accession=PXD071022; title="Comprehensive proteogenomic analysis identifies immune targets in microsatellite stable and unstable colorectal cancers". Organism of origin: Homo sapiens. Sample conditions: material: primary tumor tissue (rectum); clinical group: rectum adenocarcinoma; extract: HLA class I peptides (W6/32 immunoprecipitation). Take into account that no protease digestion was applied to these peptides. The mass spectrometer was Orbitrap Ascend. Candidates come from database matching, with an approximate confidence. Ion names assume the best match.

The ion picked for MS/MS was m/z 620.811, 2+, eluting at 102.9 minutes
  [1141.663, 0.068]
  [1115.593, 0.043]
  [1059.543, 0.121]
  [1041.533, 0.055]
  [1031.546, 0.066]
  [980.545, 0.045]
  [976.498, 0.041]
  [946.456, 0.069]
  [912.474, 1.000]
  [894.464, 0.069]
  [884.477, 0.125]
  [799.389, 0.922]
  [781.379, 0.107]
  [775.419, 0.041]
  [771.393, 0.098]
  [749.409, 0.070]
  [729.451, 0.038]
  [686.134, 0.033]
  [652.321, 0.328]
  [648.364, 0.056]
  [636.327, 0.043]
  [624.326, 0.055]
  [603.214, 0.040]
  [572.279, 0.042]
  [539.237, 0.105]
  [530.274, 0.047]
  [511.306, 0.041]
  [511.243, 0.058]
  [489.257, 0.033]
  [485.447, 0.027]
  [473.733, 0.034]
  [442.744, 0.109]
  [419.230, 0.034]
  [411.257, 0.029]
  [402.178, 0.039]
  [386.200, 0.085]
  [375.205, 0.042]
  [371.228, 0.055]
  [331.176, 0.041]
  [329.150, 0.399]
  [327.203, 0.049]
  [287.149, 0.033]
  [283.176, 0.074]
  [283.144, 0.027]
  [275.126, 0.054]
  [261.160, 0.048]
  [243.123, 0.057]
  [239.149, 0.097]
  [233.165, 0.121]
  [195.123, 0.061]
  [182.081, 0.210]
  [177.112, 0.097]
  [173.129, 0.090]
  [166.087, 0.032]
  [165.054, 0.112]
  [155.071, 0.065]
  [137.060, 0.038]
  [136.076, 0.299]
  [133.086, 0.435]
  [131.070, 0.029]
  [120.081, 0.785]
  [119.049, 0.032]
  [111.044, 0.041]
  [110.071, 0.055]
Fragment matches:
  182.081 y1 +Y
  329.150 y2 +F
  976.498 y7
  402.178 b3 +YTH
  539.237 b4 +H
  652.321 b5 +L
  799.389 b6 +F
  912.474 b7 +I
  1059.543 b8 +F
  530.274 b8++
  781.379 b6-H2O
  894.464 b7-H2O
  1041.533 b8-H2O
  511.243 a4
  624.326 a5
  771.393 a6
  884.477 a7
  1031.546 a8
  233.165 internal LF-CO
  261.160 internal LF
  275.126 internal HH
  489.257 internal THHL
  511.306 internal HLFI
  110.071 H immonium
  120.081 F immonium
  136.076 Y immonium
Putative peptide: YTHHLFIFY (prob. 99%)
Protein's organism: Homo sapiens